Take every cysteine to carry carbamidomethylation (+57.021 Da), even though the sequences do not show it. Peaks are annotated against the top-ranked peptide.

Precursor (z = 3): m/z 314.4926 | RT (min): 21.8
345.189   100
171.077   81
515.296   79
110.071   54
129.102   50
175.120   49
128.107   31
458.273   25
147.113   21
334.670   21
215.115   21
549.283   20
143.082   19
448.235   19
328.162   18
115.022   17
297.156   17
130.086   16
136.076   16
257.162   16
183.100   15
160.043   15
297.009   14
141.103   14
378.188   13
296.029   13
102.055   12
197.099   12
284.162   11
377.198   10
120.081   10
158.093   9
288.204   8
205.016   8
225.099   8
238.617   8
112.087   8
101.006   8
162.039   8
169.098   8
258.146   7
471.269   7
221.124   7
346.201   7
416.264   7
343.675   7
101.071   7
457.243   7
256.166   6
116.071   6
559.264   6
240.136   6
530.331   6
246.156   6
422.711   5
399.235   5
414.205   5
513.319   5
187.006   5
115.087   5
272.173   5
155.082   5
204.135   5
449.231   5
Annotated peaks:
immonium H	110.071
immonium R-NH3	112.087
a2	141.103
y1-NH3	158.093
b2	169.098
y1	175.120
b4(2+)	197.099
b5-H2O(2+)	238.617
y2	246.156
y6-H2O(2+)	334.670
y6(2+)	343.675
y3	377.198
y7-H2O(2+)	378.188
y8(2+)	422.711
y4	448.235
y5	549.283
Rank 1: PASHTAMAR
ID confidence: 0.99
PTMs: none
Elemental formula: C38H64N14O12S
Mass error: +1.2 ppm
Matched intensity: 25%
Bonds covered: 8 of 8
From protein: Saccharopine dehydrogenase (NAD(+), L-glutamate-forming) (A0A8R1WK16)
Organism: Bombyx mori
Cleavage: one end was not made by the enzyme
Order taken from the database: none

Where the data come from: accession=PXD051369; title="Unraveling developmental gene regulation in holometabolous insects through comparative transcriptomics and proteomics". Sample species: Bombyx mori. The sample: material: whole animal; time: pupa, day 3 post-pupation; stage: pupa. Cleaved with trypsin. Spectra were acquired by HCD fragmentation; the instrument was Orbitrap Exploris 480.